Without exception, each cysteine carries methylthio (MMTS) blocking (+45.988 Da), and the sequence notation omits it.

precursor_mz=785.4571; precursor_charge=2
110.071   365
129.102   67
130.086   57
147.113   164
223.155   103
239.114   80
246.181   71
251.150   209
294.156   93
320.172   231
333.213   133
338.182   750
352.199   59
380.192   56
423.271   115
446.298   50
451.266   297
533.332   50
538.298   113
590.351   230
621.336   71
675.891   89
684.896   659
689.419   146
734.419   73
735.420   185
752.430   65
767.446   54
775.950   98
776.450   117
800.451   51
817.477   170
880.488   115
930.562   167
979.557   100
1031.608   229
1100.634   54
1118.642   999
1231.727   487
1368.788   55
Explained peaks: 110.071 immonium H, 129.102 y(1)-H2O, 130.086 y(1)-NH3, 147.113 y(1), 223.155 HL-CO internal, 239.114 TH internal, 246.181 y(2), 251.150 HL internal, 320.172 b(3)-H2O, 333.213 y(3), 338.182 b(3), 352.199 THL internal, 423.271 a(4), 446.298 y(4), 451.266 b(4), 533.332 y(5), 538.298 b(5), 590.351 y(6), 621.336 b(6)-H2O, 675.891 y(13)-H2O++, 684.896 y(13)++, 689.419 y(7), 734.419 b(7)-H2O, 735.420 y(14)++, 752.430 b(7), 775.950 p-H2O++, 776.450 p-H2O++ isotope, 800.451 y(8)-NH3, 817.477 y(8), 880.488 b(8), 930.562 y(9), 979.557 b(9), 1031.608 y(10), 1100.634 y(11)-H2O, 1118.642 y(11), 1231.727 y(12), 1368.788 y(13)
Peptide: VTHLSTLQVGSLSVK with an M+1 precursor (good, 90%)
Elemental formula: C69H121N19O22 | Calculated monoisotopic mass: 1567.8934 Da | Residues the ladder does not order: none

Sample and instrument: Organism of origin: Rattus norvegicus. Sample conditions: strain: BXH6 recombinant inbred; material: liver; genotype: wild type. Peptides were produced with trypsin as the protease. The mass spectrometer used was Orbitrap Exploris 480, with HCD as the fragmentation method.